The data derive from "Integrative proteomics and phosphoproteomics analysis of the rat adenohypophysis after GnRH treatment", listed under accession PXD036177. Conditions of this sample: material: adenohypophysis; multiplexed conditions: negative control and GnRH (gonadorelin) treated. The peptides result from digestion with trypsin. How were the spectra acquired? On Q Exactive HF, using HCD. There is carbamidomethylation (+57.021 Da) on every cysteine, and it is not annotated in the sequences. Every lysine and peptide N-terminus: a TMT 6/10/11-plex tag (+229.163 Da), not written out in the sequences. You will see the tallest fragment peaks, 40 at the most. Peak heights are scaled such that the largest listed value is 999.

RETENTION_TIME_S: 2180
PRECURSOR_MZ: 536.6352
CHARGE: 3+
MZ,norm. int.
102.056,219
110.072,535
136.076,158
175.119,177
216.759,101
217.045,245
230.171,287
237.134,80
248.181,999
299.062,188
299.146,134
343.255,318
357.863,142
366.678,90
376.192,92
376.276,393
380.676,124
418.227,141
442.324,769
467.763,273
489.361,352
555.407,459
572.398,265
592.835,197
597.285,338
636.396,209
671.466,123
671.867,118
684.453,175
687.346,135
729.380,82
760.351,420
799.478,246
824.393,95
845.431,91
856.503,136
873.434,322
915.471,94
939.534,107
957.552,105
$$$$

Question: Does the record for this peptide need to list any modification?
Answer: Yes, the peptide is modified: oxidation on M7.

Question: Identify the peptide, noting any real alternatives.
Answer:
* HDDYLVM(ox)LK	99%

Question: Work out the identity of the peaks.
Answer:
110.072,immonium H
760.351,b4
376.276,y1
489.361,y2
597.285,b3
873.434,b5
230.171,intact tag
572.398,y3-64
636.396,y3
136.076,immonium Y
299.146,b3^2
380.676,b4^2
671.466,y4-64

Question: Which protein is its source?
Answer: RNA transcription, translation and transport factor protein (Rtraf, Q6QI16), residues 198 to 206; number of other genes with the same peptide: 1.

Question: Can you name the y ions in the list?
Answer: y1, y2 and y3.

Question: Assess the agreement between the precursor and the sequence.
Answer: The error is +2.7 ppm, given a calculated m/z of 536.6338.

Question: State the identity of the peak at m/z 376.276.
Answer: m/z 376.276 represents y1, namely the last residue (K), charge 1+.